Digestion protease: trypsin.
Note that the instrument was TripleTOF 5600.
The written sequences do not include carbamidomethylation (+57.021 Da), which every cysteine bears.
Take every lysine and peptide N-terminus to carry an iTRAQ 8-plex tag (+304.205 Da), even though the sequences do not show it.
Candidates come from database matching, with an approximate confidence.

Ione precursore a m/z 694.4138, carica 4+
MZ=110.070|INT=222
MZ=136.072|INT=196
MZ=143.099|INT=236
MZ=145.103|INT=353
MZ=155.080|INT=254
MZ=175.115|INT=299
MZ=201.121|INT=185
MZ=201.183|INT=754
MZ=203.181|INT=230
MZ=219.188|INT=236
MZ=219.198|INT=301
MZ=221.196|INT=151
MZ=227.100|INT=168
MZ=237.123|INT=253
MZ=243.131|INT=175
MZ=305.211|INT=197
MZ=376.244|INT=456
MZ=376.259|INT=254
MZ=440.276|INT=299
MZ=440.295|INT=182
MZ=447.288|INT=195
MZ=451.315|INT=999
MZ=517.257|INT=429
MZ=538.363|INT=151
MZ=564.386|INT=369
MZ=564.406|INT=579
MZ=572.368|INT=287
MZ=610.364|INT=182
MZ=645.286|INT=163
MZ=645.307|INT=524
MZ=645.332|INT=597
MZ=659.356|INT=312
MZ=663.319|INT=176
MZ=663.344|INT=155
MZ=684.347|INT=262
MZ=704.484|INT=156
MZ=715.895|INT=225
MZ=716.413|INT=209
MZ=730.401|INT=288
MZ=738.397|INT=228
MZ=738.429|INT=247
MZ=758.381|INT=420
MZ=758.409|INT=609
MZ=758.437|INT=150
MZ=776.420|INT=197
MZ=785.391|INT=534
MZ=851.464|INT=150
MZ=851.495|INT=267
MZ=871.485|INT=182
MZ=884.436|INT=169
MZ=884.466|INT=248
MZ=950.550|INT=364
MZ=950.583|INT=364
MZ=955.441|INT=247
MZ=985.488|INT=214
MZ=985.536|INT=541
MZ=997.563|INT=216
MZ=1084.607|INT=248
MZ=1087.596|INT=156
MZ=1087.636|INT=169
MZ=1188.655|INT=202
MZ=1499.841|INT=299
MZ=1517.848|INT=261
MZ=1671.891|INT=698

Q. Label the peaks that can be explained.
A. 451.315 y1+ +K | 564.406 y2+ +I | 376.244 b1+ +A | 447.288 b2+ +A | 738.397 b4+ +YQ | 851.495 b5+ +L | 950.550 b6+ +V | 1087.636 b7+ +H | 1188.655 b8+ +T | 659.356 b9++ +E | 715.895 b10++ +I | 1517.848 b11+ +S | 1671.891 b13+ +PG | 572.368 y8-NH3++ | 1499.841 b11-H2O+ | 884.466 b14-NH3++ | 110.070 imm. H | 136.072 imm. Y | 305.211 tag ion

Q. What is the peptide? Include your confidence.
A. AAYQLVHTEISPGLLEAIIK
Confidence: high

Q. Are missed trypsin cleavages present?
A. No missed sites.

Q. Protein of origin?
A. Suppressor of forked domain-containing protein (Ahy_A06g027801, A0A445CPT5), residues 628 to 647 (other genes whose proteins hold it: 1).